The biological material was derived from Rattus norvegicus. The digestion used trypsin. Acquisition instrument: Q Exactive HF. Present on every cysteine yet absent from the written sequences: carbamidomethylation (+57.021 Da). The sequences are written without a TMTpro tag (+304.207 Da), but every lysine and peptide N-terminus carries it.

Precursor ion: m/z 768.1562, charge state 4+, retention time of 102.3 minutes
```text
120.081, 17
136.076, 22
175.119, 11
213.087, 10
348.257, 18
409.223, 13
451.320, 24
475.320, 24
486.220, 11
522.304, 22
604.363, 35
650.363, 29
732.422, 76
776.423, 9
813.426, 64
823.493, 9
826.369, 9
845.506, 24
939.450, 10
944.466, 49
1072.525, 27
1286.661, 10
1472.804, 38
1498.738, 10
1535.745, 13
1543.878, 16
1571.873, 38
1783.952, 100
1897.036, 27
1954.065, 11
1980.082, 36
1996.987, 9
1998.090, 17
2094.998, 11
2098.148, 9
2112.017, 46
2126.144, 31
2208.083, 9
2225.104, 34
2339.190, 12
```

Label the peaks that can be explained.
| m/z | ion |
|---|---|
| 175.12 | y1 |
| 409.22 | y3 |
| 522.30 | y4 |
| 650.36 | y5 |
| 813.43 | y6 |
| 944.47 | y7 |
| 1072.53 | y8 |
| 1286.66 | y10 |
| 1498.74 | y12 |
| 1996.99 | y16 |
| 2112.02 | y17 |
| 2225.10 | y18 |
| 475.32 | b2 |
| 604.36 | b3 |
| 732.42 | b4 |
| 845.51 | b5 |
| 1472.80 | b10 |
| 1571.87 | b11 |
| 1783.95 | b13 |
| 1897.04 | b14 |
| 1998.09 | b15 |
| 2126.14 | b16 |
| 2095.00 | y17-17 |
| 2208.08 | y18-17 |
| 1980.08 | b15-18 |
| 1543.88 | a11 |
| 2098.15 | a16 |
| 213.09 | int PD |
| 120.08 | imm. F |
| 136.08 | imm. Y |

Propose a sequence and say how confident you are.
GLEQLLDENRVPDLTQMYQLFSR (confidence 0.99)

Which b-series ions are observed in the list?
b2, b3, b4, b5, b10, b11, b13, b14, b15 and b16.

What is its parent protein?
Cullin-4A (Cul4a, B2RYJ3), residues 306 to 328.